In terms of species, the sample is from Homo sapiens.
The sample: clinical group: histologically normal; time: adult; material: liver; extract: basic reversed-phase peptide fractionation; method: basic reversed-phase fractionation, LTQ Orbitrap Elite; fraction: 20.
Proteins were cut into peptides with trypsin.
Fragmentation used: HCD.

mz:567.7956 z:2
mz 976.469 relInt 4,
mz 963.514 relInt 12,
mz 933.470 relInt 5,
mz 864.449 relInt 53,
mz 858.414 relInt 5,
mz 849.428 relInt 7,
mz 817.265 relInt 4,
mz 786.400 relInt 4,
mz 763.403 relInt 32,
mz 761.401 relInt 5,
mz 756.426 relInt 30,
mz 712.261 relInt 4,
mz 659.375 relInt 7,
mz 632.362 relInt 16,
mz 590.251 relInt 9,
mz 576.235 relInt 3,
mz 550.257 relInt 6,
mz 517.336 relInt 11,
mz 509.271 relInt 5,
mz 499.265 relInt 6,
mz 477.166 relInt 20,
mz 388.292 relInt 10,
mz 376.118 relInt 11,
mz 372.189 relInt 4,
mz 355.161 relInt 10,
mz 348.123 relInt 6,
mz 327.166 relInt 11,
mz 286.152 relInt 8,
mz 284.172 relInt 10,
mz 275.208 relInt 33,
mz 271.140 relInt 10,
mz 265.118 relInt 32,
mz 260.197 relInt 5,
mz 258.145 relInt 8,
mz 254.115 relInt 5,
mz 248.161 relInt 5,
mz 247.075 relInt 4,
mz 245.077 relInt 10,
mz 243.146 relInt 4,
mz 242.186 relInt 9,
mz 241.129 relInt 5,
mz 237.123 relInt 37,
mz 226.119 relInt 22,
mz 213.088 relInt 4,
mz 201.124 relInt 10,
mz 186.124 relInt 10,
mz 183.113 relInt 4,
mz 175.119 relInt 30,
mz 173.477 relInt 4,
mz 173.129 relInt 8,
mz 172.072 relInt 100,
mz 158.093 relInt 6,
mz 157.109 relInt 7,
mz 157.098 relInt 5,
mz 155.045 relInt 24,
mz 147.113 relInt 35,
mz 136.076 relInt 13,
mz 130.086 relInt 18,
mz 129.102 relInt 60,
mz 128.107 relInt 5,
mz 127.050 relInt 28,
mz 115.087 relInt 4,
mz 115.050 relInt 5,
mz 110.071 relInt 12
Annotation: 129.102 is y1-H2O | 130.086 is y1-NH3 | 147.113 is y1 | 155.045 is b2-NH3 | 172.072 is b2 | 173.129 is internal-VT-CO | 183.113 is internal-VT-H2O | 201.124 is internal-VT | 242.186 is internal-IK | 243.146 is a3 | 245.077 is internal-DE | 247.075 is internal-MD | 254.115 is b3-NH3 | 271.140 is b3 | 275.208 is y2 | 348.123 is internal-TMD | 355.161 is b4-NH3 | 372.189 is b4 | 376.118 is internal-MDE | 388.292 is y3 | 477.166 is internal-TMDE | 517.336 is y4 | 632.362 is y5 | 763.403 is y6 | 864.449 is y7 | 963.514 is y8
ID: GNVTMDEIKK
Confidence in the match: secure
Calculated monoisotopic mass: 1133.5751 Da | Error: +1.4 ppm | Intensity explained: 58% | Bond coverage: 8 of 9 | Protein's organism: Homo sapiens